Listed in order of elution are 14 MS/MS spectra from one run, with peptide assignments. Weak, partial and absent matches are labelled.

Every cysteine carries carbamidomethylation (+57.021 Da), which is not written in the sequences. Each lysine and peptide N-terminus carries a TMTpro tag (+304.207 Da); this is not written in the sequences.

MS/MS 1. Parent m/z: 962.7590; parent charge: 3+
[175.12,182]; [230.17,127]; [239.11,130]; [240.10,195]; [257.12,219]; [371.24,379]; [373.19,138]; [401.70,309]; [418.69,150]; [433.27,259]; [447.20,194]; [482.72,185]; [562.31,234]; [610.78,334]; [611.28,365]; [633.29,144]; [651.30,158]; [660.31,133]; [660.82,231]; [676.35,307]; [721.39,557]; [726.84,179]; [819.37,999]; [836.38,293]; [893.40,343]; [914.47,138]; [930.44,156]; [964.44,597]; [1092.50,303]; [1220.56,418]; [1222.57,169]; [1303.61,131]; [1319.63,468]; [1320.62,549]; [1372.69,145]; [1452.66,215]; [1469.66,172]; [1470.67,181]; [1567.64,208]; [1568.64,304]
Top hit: QENCGAQQVPAGPGTST[+79.9663]PPSS[+79.9663]PVR (0.50) / QENCGAQQVPAGPGTS[+79.9663]TPPSS[+79.9663]PVR (0.30) / QENCGAQQVPAGPGT[+79.9663]STPPSS[+79.9663]PVR (0.10)
Too few site-determining ions to place the modification firmly.
Assigned peaks (first sequence): 819.37 is y7 | 964.44 is b6 | 721.39 is y7-H3PO4 | 1320.62 is b9 isotope | 1319.63 is b9 | 1220.56 is b8 | 371.24 is y3 | 893.40 is b5 | 676.35 is b3 | 1568.64 is y15 isotope | 1092.50 is b7 | 836.38 is b4 | 433.27 is b1 | 562.31 is b2 | 257.12 is int(QQ) | 1567.64 is y15 | 175.12 is y1 | 1470.67 is y15-H3PO4 isotope | 1469.66 is y15-H3PO4

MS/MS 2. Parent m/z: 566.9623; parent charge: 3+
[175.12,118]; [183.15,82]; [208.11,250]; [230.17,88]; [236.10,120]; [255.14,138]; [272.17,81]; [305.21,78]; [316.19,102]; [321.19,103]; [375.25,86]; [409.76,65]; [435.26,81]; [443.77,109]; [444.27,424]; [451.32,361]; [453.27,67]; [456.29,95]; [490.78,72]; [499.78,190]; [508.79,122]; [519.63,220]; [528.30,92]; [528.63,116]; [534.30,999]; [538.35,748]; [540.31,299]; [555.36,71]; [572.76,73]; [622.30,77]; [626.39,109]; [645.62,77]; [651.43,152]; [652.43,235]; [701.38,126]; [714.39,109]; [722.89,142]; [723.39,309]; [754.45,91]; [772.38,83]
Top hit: RTS[+79.9663]SEQAVALPR (0.70) / RT[+79.9663]SSEQAVALPR (0.20) / RTSS[+79.9663]EQAVALPR (0.10)
Too few site-determining ions to place the modification firmly.
Assigned peaks (first sequence): 534.30 is prec-H3PO4(3+) | 255.14 is y2-NH3 | 175.12 is y1 | 626.39 is y6 | 316.19 is b3-H3PO4(2+) | 456.29 is y4 | 754.45 is y7 | 272.17 is y2 | 305.21 is tag ion | 622.30 is b8(2+) | 572.76 is b7(2+) | 555.36 is y5

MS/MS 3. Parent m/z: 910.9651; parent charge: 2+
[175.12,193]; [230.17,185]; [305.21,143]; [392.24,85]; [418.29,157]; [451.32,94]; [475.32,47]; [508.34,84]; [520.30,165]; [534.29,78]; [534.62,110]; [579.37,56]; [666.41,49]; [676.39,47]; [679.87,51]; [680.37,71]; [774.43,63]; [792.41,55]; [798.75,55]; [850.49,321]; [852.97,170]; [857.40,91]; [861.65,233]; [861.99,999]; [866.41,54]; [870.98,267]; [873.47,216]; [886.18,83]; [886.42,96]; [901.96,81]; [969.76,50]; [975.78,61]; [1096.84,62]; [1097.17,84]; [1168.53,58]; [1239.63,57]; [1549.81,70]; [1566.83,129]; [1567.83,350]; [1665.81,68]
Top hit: LGNSGAS[+79.9663]PSSAGK (0.98)
Modified residues: phosphorylation on S7; Calculated monoisotopic mass: 1819.9326 Da
Assigned peaks: 850.49 is y6 | 873.47 is b7-H3PO4 | 418.29 is b1 | 305.21 is tag ion | 451.32 is y1 | 508.34 is y2 | 901.96 is prec-H2O(2+) | 579.37 is y3 | 666.41 is y4 | 475.32 is b2 | 676.39 is b4

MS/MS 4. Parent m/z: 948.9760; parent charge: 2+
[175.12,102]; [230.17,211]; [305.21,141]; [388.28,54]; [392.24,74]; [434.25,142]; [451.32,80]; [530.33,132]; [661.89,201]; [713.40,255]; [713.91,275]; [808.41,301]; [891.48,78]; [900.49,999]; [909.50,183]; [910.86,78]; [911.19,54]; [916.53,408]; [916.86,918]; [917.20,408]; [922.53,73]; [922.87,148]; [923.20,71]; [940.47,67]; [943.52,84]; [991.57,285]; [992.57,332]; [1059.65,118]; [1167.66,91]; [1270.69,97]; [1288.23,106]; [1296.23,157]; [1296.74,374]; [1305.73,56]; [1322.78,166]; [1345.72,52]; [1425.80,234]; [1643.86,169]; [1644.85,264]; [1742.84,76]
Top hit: EFTGS[+79.9663]PPSSATK (0.70) / EFT[+79.9663]GSPPSSATK (0.20)
Too few site-determining ions to place the modification firmly.
Assigned peaks (first sequence): 992.57 is y7 isotope | 808.41 is b5-H3PO4 | 991.57 is y7 | 434.25 is b1 | 451.32 is y1 | 940.47 is prec-NH3(2+)

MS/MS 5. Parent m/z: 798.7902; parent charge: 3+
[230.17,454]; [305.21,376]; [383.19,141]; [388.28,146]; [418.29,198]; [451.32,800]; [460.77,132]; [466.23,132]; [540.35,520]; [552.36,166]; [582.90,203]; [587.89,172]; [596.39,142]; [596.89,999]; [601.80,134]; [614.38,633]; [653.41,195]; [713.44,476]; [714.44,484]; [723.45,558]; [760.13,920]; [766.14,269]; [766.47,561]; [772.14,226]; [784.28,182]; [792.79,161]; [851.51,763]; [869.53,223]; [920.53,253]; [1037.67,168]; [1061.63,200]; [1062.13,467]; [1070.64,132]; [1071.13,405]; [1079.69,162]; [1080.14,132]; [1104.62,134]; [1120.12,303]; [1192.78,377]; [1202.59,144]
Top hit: IKQTLPSS[+79.9663]PTTTK (0.98)
Modified residues: phosphorylation on S8; Calculated monoisotopic mass: 2393.3753 Da
Assigned peaks: 596.89 is b5(2+) | 451.32 is y1 | 851.51 is y5 | 723.45 is b8-H3PO4(2+) | 540.35 is b4(2+) | 1192.78 is b5 | 305.21 is tag ion | 766.14 is prec-H3PO4(3+) | 920.53 is y6-H3PO4 | 418.29 is b1 | 653.41 is y3 | 587.89 is b5-H2O(2+) | 552.36 is y2 | 1079.69 is b4 | 792.79 is prec-H2O(3+) | 1202.59 is y8 | 1104.62 is y8-H3PO4 | 601.80 is y8(2+) | 460.77 is y6-H3PO4(2+)

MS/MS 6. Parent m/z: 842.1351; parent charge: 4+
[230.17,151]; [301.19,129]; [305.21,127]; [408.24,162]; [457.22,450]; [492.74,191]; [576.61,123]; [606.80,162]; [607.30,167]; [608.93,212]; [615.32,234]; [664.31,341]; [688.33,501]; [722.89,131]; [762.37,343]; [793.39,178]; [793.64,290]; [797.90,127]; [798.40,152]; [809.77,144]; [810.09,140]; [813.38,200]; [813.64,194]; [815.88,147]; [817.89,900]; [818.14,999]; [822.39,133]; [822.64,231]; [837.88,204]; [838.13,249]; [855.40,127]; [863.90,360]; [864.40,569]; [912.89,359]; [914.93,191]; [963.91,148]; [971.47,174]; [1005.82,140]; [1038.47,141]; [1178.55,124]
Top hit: ARS[+79.9663]VDALDDLTPPSTAESGSRS[+79.9663]PTSNGGR (0.65) / ARS[+79.9663]VDALDDLTPPSTAESGS[+79.9663]RSPTSNGGR (0.10) / ARS[+79.9663]VDALDDLTPPSTAES[+79.9663]GSRSPTSNGGR (0.05) / ARS[+79.9663]VDALDDLTPPS[+79.9663]TAESGSRSPTSNGGR (0.05)
Too few site-determining ions to place the modification firmly.
Assigned peaks (first sequence): 864.40 is y18-H3PO4(2+) isotope | 688.33 is y7 | 457.22 is b5(2+) | 863.90 is y18-H3PO4(2+) | 912.89 is y18(2+) | 762.37 is b11-H2O(2+) | 664.31 is b9(2+) | 838.13 is prec-NH3(4+) isotope | 615.32 is b9-H3PO4(2+) | 608.93 is y18(3+) | 837.88 is prec-NH3(4+) | 492.74 is b6(2+) | 607.30 is b8(2+) isotope | 408.24 is b5-H3PO4(2+) | 606.80 is b8(2+) | 301.19 is b3-H3PO4(2+) | 305.21 is tag ion

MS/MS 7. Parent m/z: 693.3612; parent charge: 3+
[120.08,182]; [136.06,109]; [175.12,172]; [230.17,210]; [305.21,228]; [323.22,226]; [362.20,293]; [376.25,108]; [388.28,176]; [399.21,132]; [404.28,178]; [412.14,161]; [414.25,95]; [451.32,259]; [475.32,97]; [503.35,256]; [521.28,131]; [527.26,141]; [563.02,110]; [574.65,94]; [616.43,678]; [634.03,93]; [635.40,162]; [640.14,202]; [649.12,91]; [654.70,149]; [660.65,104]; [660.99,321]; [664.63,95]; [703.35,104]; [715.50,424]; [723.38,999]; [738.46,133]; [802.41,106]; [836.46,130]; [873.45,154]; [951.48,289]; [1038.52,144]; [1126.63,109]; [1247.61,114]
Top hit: VVLVSS[+79.9663]ASDIPVQSHR (0.70) / VVLVS[+79.9663]SASDIPVQSHR (0.25)
Too few site-determining ions to place the modification firmly.
Assigned peaks (first sequence): 723.38 is y6 | 616.43 is b3 | 715.50 is b4 | 362.20 is y6(2+) | 503.35 is b2 | 305.21 is tag ion | 404.28 is b1 | 175.12 is y1 | 1038.52 is y9 | 527.26 is y4 | 399.21 is y3 | 836.46 is y7

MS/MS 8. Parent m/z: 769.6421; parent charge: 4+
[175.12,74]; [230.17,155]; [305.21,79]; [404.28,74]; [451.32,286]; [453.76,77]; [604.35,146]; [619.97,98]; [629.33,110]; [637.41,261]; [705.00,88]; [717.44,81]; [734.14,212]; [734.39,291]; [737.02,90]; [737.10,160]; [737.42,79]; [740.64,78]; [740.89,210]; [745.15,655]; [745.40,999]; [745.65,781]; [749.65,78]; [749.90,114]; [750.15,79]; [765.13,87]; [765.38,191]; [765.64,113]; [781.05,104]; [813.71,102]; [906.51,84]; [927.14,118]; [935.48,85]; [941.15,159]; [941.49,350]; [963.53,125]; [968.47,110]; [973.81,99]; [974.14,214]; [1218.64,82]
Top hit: VAELLGESDGRRTS[+79.9663]QEGPGDSVK (0.55) / VAELLGESDGRRT[+79.9663]SQEGPGDSVK (0.20) / VAELLGES[+79.9663]DGRRTSQEGPGDSVK (0.15)
Too few site-determining ions to place the modification firmly.
Assigned peaks (first sequence): 745.40 is prec-H3PO4(4+) isotope | 745.65 is prec-H3PO4(4+) 2nd isotope | 745.15 is prec-H3PO4(4+) | 451.32 is y1 | 637.41 is y3 | 765.38 is prec-NH3(4+) | 604.35 is b3 | 963.53 is y7 | 765.64 is prec-NH3(4+) isotope | 813.71 is b20(3+) | 619.97 is y14(3+) | 705.00 is b16(3+) | 765.13 is prec-H2O(4+) | 906.51 is y6 | 1218.64 is b9 | 717.44 is b4 | 305.21 is tag ion | 453.76 is y6(2+) | 404.28 is b1

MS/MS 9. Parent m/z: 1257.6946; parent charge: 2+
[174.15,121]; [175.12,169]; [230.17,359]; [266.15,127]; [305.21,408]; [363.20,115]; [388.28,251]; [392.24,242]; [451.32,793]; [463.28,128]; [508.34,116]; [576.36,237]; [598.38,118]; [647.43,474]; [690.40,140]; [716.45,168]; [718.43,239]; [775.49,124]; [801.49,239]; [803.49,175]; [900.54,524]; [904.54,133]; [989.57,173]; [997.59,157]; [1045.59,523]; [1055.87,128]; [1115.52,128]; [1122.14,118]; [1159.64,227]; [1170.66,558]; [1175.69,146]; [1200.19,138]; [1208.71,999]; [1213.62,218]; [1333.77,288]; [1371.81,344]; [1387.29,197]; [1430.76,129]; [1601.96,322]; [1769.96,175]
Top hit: SALNLNQPVSVSSVS[+79.9663]PVK (0.98)
Modified residues: phosphorylation on S15; Calculated monoisotopic mass: 2513.3752 Da
Assigned peaks: 1208.71 is prec-H3PO4(2+) | 451.32 is y1 | 1045.59 is b7 | 647.43 is y3 | 305.21 is tag ion | 1371.81 is y11-H3PO4 | 392.24 is b1 | 576.36 is b3 | 803.49 is b5 | 1769.96 is b15-H3PO4 | 989.57 is y7-H3PO4 | 716.45 is y4-H3PO4 | 1175.69 is y9-H3PO4 | 690.40 is b4 | 463.28 is b2 | 775.49 is a5

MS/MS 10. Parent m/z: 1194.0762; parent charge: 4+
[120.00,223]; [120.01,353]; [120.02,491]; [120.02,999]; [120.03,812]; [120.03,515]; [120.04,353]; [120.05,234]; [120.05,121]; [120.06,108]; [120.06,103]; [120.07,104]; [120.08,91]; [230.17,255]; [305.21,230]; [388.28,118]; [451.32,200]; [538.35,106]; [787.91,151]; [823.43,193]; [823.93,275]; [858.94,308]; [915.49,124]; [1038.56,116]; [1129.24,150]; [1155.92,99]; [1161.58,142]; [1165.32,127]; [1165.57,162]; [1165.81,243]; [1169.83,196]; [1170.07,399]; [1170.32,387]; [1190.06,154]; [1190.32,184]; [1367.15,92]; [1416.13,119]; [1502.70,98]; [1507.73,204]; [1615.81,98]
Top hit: MKVEMMSEAALNGNGDDLNNYDS[+79.9663]DDQEKQSK (0.30) / MKVEMMSEAALNGNGDDLNNY[+79.9663]DSDDQEKQSK (0.25)
Too few site-determining ions to place the modification firmly.
Assigned peaks (first sequence): 858.94 is b10(2+) | 823.93 is b9(2+) isotope | 305.21 is tag ion | 451.32 is y1 | 823.43 is b9(2+) | 787.91 is b8(2+) | 915.49 is b11(2+) | 538.35 is y2 | 1502.70 is b22-NH3(2+)

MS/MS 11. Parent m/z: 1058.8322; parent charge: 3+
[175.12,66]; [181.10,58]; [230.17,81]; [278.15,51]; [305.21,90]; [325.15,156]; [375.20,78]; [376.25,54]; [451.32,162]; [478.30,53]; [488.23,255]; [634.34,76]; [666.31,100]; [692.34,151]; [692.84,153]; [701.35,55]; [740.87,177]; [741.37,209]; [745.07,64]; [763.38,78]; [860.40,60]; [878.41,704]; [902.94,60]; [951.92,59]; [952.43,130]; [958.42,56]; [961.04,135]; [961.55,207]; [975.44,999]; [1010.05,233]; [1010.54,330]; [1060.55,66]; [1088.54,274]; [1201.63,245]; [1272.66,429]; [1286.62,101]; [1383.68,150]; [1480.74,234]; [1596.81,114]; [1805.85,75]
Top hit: AGSNEDPILAPSGT[+79.9663]PPPTIPPDETFGGR (0.70) / AGSNEDPILAPS[+79.9663]GTPPPTIPPDETFGGR (0.20)
Too few site-determining ions to place the modification firmly.
Assigned peaks (first sequence): 975.44 is y9 | 878.41 is b6 | 1272.66 is b10 | 1088.54 is b8 | 488.23 is y9(2+) | 1201.63 is b9 | 1480.74 is y14 | 741.37 is y14(2+) isotope | 740.87 is y14(2+) | 325.15 is y6-NH3(2+) | 692.84 is y13(2+) isotope | 692.34 is y13(2+) | 1383.68 is y13 | 1596.81 is b14-H3PO4 | 1286.62 is y12 | 666.31 is y6 | 305.21 is tag ion | 763.38 is b5 | 634.34 is b4 | 175.12 is y1 | 1060.55 is a8 | 860.40 is b6-H2O | 902.94 is y18-H3PO4(2+) | 951.92 is y18(2+) | 958.42 is y9-NH3 | 376.25 is b1

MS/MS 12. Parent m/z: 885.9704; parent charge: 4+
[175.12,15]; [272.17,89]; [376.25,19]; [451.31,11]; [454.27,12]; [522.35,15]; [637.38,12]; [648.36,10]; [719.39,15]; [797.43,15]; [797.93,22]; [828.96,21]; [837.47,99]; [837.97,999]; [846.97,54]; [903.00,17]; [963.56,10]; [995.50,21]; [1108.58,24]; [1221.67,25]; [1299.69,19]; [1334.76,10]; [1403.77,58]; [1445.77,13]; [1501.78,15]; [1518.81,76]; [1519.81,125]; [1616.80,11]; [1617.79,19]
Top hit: TGHILHPEYLQPLPSTPVS[+79.9663]PIELDAK (0.40) / TGHILHPEYLQPLPST[+79.9663]PVSPIELDAK (0.15) / TGHILHPEYLQPLPS[+79.9663]TPVSPIELDAK (0.10)
Too few site-determining ions to place the modification firmly.
Assigned peaks (first sequence): 1403.77 is b23-H3PO4(2+) | 797.93 is b11(2+) isotope | 522.35 is y2 | 797.43 is b11(2+) | 637.38 is y3 | 451.31 is y1 | 963.56 is b6

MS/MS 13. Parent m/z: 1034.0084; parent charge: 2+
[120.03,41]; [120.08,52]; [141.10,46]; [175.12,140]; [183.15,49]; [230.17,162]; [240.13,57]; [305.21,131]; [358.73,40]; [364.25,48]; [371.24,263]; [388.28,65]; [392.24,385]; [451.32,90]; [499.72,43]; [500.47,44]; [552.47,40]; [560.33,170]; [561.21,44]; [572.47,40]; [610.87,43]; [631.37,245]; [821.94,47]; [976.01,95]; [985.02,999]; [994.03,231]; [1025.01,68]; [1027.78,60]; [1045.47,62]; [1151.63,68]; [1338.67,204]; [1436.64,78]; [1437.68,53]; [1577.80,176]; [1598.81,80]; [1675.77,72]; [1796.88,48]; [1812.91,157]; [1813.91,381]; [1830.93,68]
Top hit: SPAAPYFLGSSFS[+79.9663]PVR (0.70) / SPAAPYFLGS[+79.9663]SFSPVR (0.10) / SPAAPYFLGSS[+79.9663]FSPVR (0.10)
Too few site-determining ions to place the modification firmly.
Assigned peaks (first sequence): 985.02 is prec-H3PO4(2+) | 392.24 is b1 | 371.24 is y3 | 631.37 is b4 | 1338.67 is y12-H3PO4 | 1577.80 is y15-H3PO4 | 560.33 is b3 | 175.12 is y1 | 305.21 is tag ion | 1598.81 is b13-H3PO4 | 1436.64 is y12 | 1675.77 is y15 | 1151.63 is b8 | 1025.01 is prec-H2O(2+) | 240.13 is int(PAA) | 120.08 is immonium F | 364.25 is a1

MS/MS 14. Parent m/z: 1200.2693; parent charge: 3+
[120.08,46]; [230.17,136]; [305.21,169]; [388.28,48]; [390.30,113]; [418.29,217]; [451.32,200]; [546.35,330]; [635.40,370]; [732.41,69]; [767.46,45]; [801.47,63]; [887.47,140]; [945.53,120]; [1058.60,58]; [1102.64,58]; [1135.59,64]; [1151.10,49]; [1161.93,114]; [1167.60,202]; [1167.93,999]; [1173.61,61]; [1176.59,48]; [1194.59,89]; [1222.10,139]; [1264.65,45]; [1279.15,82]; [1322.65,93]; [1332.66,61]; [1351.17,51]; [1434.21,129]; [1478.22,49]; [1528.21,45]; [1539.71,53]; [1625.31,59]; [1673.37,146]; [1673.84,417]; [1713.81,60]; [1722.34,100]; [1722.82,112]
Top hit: IQPEDMFVCDINEKDISGPS[+79.9663]PSK (0.85)
Modified residues: phosphorylation on S20; Calculated monoisotopic mass: 3597.7918 Da
Assigned peaks: 635.40 is y3 | 546.35 is b2 | 418.29 is b1 | 1167.60 is prec-H3PO4(3+) | 451.32 is y1 | 305.21 is tag ion | 887.47 is b5 | 1222.10 is b15(2+) | 945.53 is y7-H3PO4 | 390.30 is a1 | 1194.59 is prec-NH3(3+) | 801.47 is y5-H3PO4 | 1058.60 is y8-H3PO4 | 1539.71 is b10 | 1478.22 is y21-H3PO4(2+) | 120.08 is immonium F | 1264.65 is b8

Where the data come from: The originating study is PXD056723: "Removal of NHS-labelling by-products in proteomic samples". The study's record names Homo sapiens and Bos taurus. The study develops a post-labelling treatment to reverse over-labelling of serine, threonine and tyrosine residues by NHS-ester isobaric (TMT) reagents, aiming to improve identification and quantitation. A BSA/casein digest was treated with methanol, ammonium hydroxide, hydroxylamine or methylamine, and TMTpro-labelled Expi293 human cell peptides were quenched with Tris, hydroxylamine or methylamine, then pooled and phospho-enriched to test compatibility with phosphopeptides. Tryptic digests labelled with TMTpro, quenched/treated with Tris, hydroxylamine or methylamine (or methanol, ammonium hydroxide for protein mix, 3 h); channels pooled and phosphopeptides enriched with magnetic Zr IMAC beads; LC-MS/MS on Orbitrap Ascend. Sample conditions: strain: Expi293; material: cell line tryptic peptides; treatment: pooled quench conditions; extract: phosphopeptide enriched (Zr IMAC); pooled channels: Tris, hydroxylamine, methylamine quench. Proteins were cut into peptides with trypsin. Note that the data were acquired on Orbitrap Ascend with HCD fragmentation.